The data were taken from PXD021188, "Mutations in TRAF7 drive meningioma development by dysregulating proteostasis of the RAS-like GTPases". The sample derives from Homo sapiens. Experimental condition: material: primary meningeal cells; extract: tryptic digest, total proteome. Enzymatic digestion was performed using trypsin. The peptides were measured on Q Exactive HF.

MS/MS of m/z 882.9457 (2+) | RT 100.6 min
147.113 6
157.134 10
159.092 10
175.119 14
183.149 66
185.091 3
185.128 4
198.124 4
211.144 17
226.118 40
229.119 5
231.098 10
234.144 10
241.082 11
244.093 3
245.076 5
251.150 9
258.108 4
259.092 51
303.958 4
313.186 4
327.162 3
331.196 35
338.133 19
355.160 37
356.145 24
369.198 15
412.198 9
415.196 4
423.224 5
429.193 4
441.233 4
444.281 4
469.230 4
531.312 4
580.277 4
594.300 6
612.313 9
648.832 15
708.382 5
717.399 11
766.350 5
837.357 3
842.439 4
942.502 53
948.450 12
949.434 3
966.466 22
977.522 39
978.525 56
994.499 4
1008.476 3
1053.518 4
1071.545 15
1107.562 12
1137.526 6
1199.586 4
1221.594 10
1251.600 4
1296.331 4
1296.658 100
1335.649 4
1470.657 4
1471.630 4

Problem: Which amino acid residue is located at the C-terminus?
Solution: K = lysine.

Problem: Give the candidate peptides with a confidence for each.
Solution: EEPIPQEPQWSLPSK
How sure: firm, 99%

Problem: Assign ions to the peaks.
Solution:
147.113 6 y1
157.134 10 unassigned
159.092 10 W immonium
175.119 14 unassigned
183.149 66 int(PI-CO)
185.091 3 int(PS)
185.128 4 unassigned
198.124 4 int(PQ-CO)
211.144 17 int(PI)
226.118 40 int(PQ)
229.119 5 unassigned
231.098 10 a2
234.144 10 y2
241.082 11 b2-H2O
244.093 3 unassigned
245.076 5 unassigned
251.150 9 unassigned
258.108 4 int(QE)
259.092 51 b2
303.958 4 unassigned
313.186 4 y3-H2O
327.162 3 unassigned
331.196 35 y3
338.133 19 b3-H2O
355.160 37 int(PQE)
356.145 24 b3
369.198 15 unassigned
412.198 9 int(PQW)
415.196 4 unassigned
423.224 5 y7^2
429.193 4 unassigned
441.233 4 a4
444.281 4 y4
469.230 4 b4
531.312 4 y5
580.277 4 unassigned
594.300 6 unassigned
612.313 9 int(PQWSL)
648.832 15 y11^2
708.382 5 unassigned
717.399 11 y6
766.350 5 int(PQEPQW)
837.357 3 unassigned
842.439 4 unassigned
942.502 53 y8
948.450 12 unassigned
949.434 3 unassigned
966.466 22 unassigned
977.522 39 unassigned
978.525 56 unassigned
994.499 4 unassigned
1008.476 3 unassigned
1053.518 4 unassigned
1071.545 15 y9
1107.562 12 unassigned
1137.526 6 unassigned
1199.586 4 unassigned
1221.594 10 unassigned
1251.600 4 unassigned
1296.331 4 unassigned
1296.658 100 y11
1335.649 4 unassigned
1470.657 4 unassigned
1471.630 4 unassigned

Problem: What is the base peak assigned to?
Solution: Identity of m/z 1296.658: y11 - the last 11 residues (PQEPQWSLPSK), charge 1+.

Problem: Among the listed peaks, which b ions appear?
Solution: b2, b3 and b4.

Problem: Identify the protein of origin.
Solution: MAP7 domain-containing protein 1 (MAP7D1, Q3KQU3), residues 764 to 778.

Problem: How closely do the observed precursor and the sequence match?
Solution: A theoretical m/z of 882.9438 puts the error at +2.2 ppm.